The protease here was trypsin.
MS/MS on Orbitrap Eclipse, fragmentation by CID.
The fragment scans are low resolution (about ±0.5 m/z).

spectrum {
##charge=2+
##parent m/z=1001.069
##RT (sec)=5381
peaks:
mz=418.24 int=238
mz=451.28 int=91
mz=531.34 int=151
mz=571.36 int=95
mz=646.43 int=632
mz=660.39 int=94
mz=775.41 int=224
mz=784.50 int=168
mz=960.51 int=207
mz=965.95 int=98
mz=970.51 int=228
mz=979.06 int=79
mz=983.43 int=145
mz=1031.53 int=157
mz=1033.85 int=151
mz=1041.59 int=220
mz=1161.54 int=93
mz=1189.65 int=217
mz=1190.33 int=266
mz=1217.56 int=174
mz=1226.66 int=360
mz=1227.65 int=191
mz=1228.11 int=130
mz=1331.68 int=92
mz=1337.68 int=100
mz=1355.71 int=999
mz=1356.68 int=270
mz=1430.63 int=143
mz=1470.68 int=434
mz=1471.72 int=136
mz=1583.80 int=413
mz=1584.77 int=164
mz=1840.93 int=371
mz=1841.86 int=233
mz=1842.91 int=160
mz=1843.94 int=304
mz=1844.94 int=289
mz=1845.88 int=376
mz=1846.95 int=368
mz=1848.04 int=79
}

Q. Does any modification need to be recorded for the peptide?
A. Yes, modified as follows: a TMTpro tag on the N-terminus.

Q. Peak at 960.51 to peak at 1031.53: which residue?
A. Observed 71.02, residue mass 71.04, matched to alanine (A).

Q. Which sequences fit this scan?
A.
1) [TMTpro]-LLDEGQAGENVGLLLR	very high

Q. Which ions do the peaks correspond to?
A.
571.36 y5
784.50 y7 +NV
970.51 y9 +GE
1041.59 y10 +A
1226.66 y12 +GQ
1355.71 y13 +E
1470.68 y14 +D
1583.80 y15 +L
418.24 b1 +[TMTpro]-L
531.34 b2 +L
646.43 b3 +D
775.41 b4 +E
960.51 b6 +GQ
1031.53 b7 +A
1217.56 b9 +GE
1331.68 b10 +N
1430.63 b11 +V
1337.68 y13-H2O
1189.65 a9
1227.65 y12 13C
1356.68 y13 13C
1471.72 y14 13C
1584.77 y15 13C

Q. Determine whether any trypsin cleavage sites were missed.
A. No missed sites.

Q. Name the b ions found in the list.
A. b1, b2, b3, b4, b6, b7, b9, b10 and b11.